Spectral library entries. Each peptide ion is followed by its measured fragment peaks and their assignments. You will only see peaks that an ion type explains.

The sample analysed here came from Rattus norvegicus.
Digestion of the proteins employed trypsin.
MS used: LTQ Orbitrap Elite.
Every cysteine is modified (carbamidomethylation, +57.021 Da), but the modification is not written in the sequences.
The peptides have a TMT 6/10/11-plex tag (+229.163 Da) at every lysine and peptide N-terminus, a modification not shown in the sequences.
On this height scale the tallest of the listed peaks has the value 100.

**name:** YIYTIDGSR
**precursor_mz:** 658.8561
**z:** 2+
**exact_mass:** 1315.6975
|| m/z || rel_int [%] || Ion ||
|| 319.172 || 100.00 || y3 ||
|| 230.170 || 72.02 || intact tag ||
|| 175.119 || 34.33 || y1 ||
|| 393.234 || 33.23 || b1 ||
|| 770.428 || 19.34 || b4 ||
|| 669.382 || 18.70 || b3 ||
|| 506.318 || 18.44 || b2 ||
|| 365.238 || 14.37 || a1 ||
|| 998.539 || 14.21 || b6 ||
|| 158.092 || 13.46 || y1-NH3 ||
|| 811.395 || 12.71 || y7 ||
|| 924.478 || 11.29 || y8 ||
|| 302.146 || 8.74 || y3-NH3 ||
|| 136.076 || 7.89 || imm. Y ||
|| 752.419 || 6.60 || b4-H2O ||
|| 417.173 || 6.27 || y4-NH3 ||
|| 301.162 || 6.00 || y3-H2O ||
|| 478.323 || 5.96 || a2 ||
|| 112.087 || 5.62 || imm. R-NH3 ||
|| 434.201 || 5.32 || y4 ||
|| 245.124 || 5.03 || y2-NH3 ||
|| 648.328 || 4.87 || y6 ||
|| 547.287 || 4.28 || y5 ||
|| 378.204 || 3.53 || internal-IYT ||
END
P(correct): 99%

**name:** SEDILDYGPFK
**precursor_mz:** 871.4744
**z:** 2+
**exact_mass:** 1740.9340
|| m/z || rel_int [%] || Ion ||
|| 561.272 || 100.00 || b3 ||
|| 230.170 || 93.75 || intact tag ||
|| 902.467 || 82.57 || b6 ||
|| 840.482 || 57.47 || y5 ||
|| 677.419 || 48.71 || y4 ||
|| 376.276 || 34.52 || y1 ||
|| 674.354 || 30.15 || b4 ||
|| 620.396 || 24.95 || y3 ||
|| 1065.535 || 19.36 || b7 ||
|| 1068.597 || 17.42 || y7 ||
|| 787.444 || 16.96 || b5 ||
|| 317.202 || 14.70 || b1 ||
|| 446.248 || 11.61 || b2 ||
|| 418.252 || 10.71 || a2 ||
|| 289.208 || 7.84 || a1 ||
|| 1296.726 || 7.73 || y9 ||
|| 862.478 || 5.67 || prec-H2O²⁺ ||
|| 1366.696 || 4.57 || b10 ||
END
P(correct): 99%

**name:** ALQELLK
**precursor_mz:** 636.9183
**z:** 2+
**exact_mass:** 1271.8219
|| m/z || rel_int [%] || Ion ||
|| 230.170 || 100.00 || intact tag ||
|| 376.276 || 69.64 || y1 ||
|| 301.207 || 28.85 || b1 ||
|| 671.393 || 27.16 || b4 ||
|| 414.292 || 24.08 || b2 ||
|| 784.478 || 21.53 || b5 ||
|| 602.443 || 20.27 || y3 ||
|| 489.360 || 20.13 || y2 ||
|| 731.486 || 17.74 || y4 ||
|| 897.564 || 12.50 || b6 ||
|| 273.212 || 11.43 || a1 ||
|| 542.352 || 11.22 || b3 ||
|| 628.405 || 10.01 || prec-NH3²⁺ ||
|| 859.546 || 10.00 || y5 ||
|| 972.631 || 9.46 || y6 ||
|| 386.297 || 7.04 || a2 ||
|| 643.396 || 5.16 || a4 ||
|| 842.518 || 4.77 || y5-NH3 ||
|| 514.355 || 4.46 || a3 ||
END
P(correct): 99%